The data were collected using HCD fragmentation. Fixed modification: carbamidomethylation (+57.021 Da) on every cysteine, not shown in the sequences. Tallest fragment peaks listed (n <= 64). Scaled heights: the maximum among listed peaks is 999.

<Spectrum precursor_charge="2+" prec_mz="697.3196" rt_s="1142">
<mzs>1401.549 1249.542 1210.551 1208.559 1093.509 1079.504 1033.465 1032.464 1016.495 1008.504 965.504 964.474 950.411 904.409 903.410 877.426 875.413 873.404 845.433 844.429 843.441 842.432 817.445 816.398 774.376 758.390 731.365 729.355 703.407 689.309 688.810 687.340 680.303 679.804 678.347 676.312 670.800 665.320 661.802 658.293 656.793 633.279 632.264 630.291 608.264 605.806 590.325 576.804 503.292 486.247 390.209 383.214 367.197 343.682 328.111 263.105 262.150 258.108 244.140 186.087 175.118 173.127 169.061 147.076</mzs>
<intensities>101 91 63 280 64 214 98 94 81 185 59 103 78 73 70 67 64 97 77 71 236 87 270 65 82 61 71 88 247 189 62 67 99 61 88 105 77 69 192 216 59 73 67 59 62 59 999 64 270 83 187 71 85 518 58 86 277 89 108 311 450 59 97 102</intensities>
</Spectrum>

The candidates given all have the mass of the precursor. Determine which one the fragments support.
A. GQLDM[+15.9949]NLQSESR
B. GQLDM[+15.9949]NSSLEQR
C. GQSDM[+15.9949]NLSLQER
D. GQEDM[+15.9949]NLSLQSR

The answer is D, GQEDM[+15.9949]NLSLQSR. Ion types: b and y; matched: 4 for A, 3 for B, 3 for C and 10 for D.

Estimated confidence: very strong, 99%
What each peak is: 590.325 (y5), 175.118 (y1), 186.087 (b2), 1208.559 (y10), 262.150 (y2), 503.292 (y4), 817.445 (y7), 703.407 (y6), 1079.504 (y9), 390.209 (y3), 244.140 (y2-18), 169.061 (b2-17), 258.108 (internal QE), 665.320 (prec-64^2), 688.810 (prec-17^2)